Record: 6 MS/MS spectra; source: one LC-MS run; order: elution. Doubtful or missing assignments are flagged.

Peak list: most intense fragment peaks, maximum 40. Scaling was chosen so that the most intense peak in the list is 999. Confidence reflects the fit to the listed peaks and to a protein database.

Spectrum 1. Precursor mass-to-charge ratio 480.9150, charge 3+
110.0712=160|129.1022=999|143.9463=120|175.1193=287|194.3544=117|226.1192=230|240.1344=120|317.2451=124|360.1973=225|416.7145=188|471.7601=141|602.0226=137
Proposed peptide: KKQLEDLSYC(cam)R isolated at M+1
Confidence: leaning, 75%
Fragment assignments:
110.0712=160 unassigned|129.1022=999 b2^2|143.9463=120 unassigned|175.1193=287 y1|194.3544=117 unassigned|226.1192=230 unassigned|240.1344=120 unassigned|317.2451=124 unassigned|360.1973=225 unassigned|416.7145=188 unassigned|471.7601=141 b8^2|602.0226=137 unassigned

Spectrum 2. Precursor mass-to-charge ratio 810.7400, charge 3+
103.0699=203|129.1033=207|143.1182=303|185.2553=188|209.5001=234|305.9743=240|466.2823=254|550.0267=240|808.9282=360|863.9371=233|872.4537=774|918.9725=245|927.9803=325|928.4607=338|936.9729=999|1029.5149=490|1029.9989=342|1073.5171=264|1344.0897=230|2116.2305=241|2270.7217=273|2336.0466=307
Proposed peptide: GLNSWQ(deam)QQQQQQQQPRPPPR
Confidence: tentative, 60%
Fragment assignments:
103.0699=203 unassigned|129.1033=207 unassigned|143.1182=303 a2|185.2553=188 unassigned|209.5001=234 unassigned|305.9743=240 unassigned|466.2823=254 y4|550.0267=240 unassigned|808.9282=360 unassigned|863.9371=233 y14-NH3^2|872.4537=774 y14^2|918.9725=245 unassigned|927.9803=325 unassigned|928.4607=338 y15-NH3^2|936.9729=999 y15^2|1029.5149=490 unassigned|1029.9989=342 y16^2|1073.5171=264 y17^2|1344.0897=230 unassigned|2116.2305=241 unassigned|2270.7217=273 unassigned|2336.0466=307 unassigned

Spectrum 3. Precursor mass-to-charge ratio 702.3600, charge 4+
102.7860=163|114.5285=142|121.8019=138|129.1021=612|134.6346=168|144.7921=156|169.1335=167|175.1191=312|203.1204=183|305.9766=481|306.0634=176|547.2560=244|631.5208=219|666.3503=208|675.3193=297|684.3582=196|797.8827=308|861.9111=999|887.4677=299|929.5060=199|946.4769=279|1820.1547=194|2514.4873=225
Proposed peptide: MVAEDERHRDIIEQPVLVQGNSNR isolated at M+1
Confidence: fairly confident, 90%
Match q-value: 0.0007 | Taxon: Homo sapiens | Order not shown by the fragments: M1-E13, P15-V16, L17-V18, G20-N23
Fragment assignments:
102.7860=163 unassigned|114.5285=142 unassigned|121.8019=138 unassigned|129.1021=612 unassigned|134.6346=168 unassigned|144.7921=156 unassigned|169.1335=167 unassigned|175.1191=312 y1|203.1204=183 a2|305.9766=481 unassigned|306.0634=176 unassigned|547.2560=244 y5|631.5208=219 unassigned|666.3503=208 unassigned|675.3193=297 y6|684.3582=196 unassigned|797.8827=308 b13^2|861.9111=999 b14^2|887.4677=299 y8|929.5060=199 unassigned|946.4769=279 unassigned|1820.1547=194 unassigned|2514.4873=225 unassigned

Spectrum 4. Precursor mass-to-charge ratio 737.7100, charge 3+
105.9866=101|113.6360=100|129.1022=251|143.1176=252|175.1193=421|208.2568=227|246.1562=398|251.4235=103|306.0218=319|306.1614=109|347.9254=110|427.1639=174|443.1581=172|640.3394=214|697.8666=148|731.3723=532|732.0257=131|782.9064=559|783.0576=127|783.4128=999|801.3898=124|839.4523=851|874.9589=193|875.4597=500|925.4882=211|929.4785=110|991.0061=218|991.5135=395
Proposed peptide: QTMTALGIDTARKEAFTEAR isolated at M+1
Confidence: leaning, 80%
Runners-up: Q(deam)TMTALGIDTARKEAFTEAR (doubtful, 10%)
The 1 Da shift has two readings: isotope or deamidation.
Taxon: Homo sapiens
Fragment assignments, assuming the first:
105.9866=101 unassigned|113.6360=100 unassigned|129.1022=251 unassigned|143.1176=252 unassigned|175.1193=421 y1|208.2568=227 unassigned|246.1562=398 y2|251.4235=103 unassigned|306.0218=319 unassigned|306.1614=109 unassigned|347.9254=110 unassigned|427.1639=174 unassigned|443.1581=172 unassigned|640.3394=214 y11^2|697.8666=148 y12^2|731.3723=532 parent-H2O^3|732.0257=131 unassigned|782.9064=559 y14^2|783.0576=127 unassigned|783.4128=999 y14^2 M+1|801.3898=124 unassigned|839.4523=851 y15^2|874.9589=193 y16^2|875.4597=500 y16^2 M+1|925.4882=211 y17^2|929.4785=110 unassigned|991.0061=218 y18^2|991.5135=395 y18^2 M+1

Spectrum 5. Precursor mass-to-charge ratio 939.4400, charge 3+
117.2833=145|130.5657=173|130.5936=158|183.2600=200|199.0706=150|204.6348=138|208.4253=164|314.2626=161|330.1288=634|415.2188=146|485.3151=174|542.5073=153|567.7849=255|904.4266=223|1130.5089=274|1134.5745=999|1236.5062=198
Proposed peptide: VDDIIC(cam)DSRYSDIEPSTEGEVIFR isolated at M+1
Confidence: tentative, 60%
Fragment assignments:
117.2833=145 unassigned|130.5657=173 unassigned|130.5936=158 unassigned|183.2600=200 unassigned|199.0706=150 unassigned|204.6348=138 unassigned|208.4253=164 unassigned|314.2626=161 unassigned|330.1288=634 b3|415.2188=146 unassigned|485.3151=174 unassigned|542.5073=153 unassigned|567.7849=255 y10^2|904.4266=223 unassigned|1130.5089=274 y19^2|1134.5745=999 y10|1236.5062=198 unassigned

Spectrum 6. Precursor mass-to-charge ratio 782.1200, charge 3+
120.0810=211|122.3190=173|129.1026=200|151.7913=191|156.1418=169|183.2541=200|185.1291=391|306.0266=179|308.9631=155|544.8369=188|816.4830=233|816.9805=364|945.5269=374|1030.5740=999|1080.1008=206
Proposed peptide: IAVGLEEGLYVIEVTRDVIVR isolated at M+1
Confidence: tentative, 60%
Fragment assignments:
120.0810=211 unassigned|122.3190=173 unassigned|129.1026=200 unassigned|151.7913=191 unassigned|156.1418=169 unassigned|183.2541=200 unassigned|185.1291=391 b2|306.0266=179 unassigned|308.9631=155 unassigned|544.8369=188 unassigned|816.4830=233 y14^2|816.9805=364 y14^2 M+1|945.5269=374 y16^2|1030.5740=999 y18^2|1080.1008=206 y19^2

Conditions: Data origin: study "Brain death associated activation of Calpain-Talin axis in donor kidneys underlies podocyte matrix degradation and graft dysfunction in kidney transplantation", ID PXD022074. The sample derives from Homo sapiens. Proteins were digested with trypsin. Note that the instrument was Q Exactive HF.